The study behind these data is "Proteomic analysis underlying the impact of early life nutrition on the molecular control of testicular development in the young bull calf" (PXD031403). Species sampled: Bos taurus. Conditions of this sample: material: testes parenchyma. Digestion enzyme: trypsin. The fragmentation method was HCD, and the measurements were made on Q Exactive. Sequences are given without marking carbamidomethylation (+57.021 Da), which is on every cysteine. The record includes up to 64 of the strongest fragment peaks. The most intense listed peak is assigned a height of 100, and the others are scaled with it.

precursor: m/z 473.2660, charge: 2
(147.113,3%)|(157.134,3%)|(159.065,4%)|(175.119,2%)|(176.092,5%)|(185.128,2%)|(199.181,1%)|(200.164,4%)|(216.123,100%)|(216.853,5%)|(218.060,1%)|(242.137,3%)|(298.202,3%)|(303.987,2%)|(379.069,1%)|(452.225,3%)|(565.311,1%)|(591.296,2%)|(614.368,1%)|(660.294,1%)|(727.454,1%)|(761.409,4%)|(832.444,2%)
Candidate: LAGILSEDK
Confidence in the match: probable
PTMs: none
Calculated monoisotopic mass: 944.5179 Da
Intensity explained: 10%
Cleavages seen: 4 of 8
Protein's organism: Bos taurus
Observed mass: 944.517 Da
Residues whose order the peaks leave open: G3-I4, L5-D8
Fragment assignments: 761.409 -> y7, 157.134 -> a2, 147.113 -> y1, 591.296 -> y5, 832.444 -> y8, 185.128 -> b2